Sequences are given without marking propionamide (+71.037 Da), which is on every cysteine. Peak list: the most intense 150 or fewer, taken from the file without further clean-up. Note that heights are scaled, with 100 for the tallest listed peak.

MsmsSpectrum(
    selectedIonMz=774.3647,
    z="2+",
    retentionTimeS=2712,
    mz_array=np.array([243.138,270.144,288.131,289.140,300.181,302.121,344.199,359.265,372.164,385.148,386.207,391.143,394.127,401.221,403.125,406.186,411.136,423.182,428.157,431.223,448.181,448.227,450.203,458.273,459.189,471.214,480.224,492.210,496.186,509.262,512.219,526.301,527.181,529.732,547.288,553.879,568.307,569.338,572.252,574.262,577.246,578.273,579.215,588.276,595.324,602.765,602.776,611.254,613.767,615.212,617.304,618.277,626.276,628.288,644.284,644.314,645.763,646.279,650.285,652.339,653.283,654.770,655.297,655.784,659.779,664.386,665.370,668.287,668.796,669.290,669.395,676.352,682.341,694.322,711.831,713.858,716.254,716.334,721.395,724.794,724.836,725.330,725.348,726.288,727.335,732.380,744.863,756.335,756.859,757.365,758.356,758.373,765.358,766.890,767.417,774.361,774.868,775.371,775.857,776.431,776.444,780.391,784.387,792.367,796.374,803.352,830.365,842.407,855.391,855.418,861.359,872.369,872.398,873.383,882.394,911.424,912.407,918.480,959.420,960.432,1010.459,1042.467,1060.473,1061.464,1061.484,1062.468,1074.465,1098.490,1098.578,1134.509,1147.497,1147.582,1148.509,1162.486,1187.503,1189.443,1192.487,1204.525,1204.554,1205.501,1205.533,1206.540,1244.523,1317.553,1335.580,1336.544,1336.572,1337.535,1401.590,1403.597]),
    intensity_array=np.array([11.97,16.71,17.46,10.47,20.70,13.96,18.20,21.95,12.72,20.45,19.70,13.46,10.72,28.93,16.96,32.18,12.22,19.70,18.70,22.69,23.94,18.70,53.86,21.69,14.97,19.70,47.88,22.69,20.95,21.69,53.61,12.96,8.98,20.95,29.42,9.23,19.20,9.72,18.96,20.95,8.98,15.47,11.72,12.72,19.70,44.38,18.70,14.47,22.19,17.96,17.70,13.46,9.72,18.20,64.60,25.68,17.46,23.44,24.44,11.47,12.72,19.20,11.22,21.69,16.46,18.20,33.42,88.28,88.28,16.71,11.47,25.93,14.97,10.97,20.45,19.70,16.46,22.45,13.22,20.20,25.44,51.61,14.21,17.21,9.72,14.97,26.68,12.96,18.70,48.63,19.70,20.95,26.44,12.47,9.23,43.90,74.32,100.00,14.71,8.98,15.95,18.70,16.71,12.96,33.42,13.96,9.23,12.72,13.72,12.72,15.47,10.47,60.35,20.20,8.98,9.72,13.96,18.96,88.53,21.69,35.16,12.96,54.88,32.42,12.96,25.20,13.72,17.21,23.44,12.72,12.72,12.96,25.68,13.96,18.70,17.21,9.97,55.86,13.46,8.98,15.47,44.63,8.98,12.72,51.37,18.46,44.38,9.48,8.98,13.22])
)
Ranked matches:
1) VLMGSTSDLGHCEK | 0.99
Mods: only the fixed ones | Elemental formula: C63H106N18O23S2 | Theoretical neutral mass: 1546.7120 Da | Precursor mass error: +1.9 ppm | Matched intensity: 36% | Bonds covered: 11 of 13 | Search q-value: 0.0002 | Protein: Bifunctional phosphoribosylaminoimidazole carboxylase/phosphoribosylaminoimidazole succinocarboxamide synthetase (PAICS, P22234) | Species: Homo sapiens | Measured neutral mass: 1546.715 Da
Marked peaks:
m/z 344.20: b3
m/z 391.14: int. STSD
m/z 401.22: b4
m/z 450.20: y3
m/z 471.21: y8-H2O^2+
m/z 480.22: y8^2+
m/z 574.26: y10^2+
m/z 602.77: y11^2+
m/z 626.28: y5-H2O
m/z 644.28: y5
m/z 659.78: y12-NH3^2+
m/z 668.29: y12^2+
m/z 724.84: y13^2+
m/z 757.37: y6
m/z 758.37: y6 M+1
m/z 765.36: prec-H2O^2+
m/z 774.36: prec^2+
m/z 774.87: prec^2+ M+1
m/z 775.37: prec^2+ M+2
m/z 872.40: y7
m/z 959.42: y8
m/z 1042.47: y9-H2O
m/z 1060.47: y9
m/z 1061.48: y9 M+1
m/z 1147.50: y10
m/z 1187.50: y11-NH3
m/z 1204.53: y11
m/z 1205.53: y11 M+1
m/z 1317.55: y12-H2O
m/z 1335.58: y12
m/z 1336.57: y12 M+1
m/z 1401.59: b13

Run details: Material from Homo sapiens was analysed. The sample: material: cerebral cortex; clinical group: Alzheimer disease; extract: sarkosyl-insoluble fraction. The peptides come from proteins digested with trypsin. Mass spectrometer: timsTOF Pro.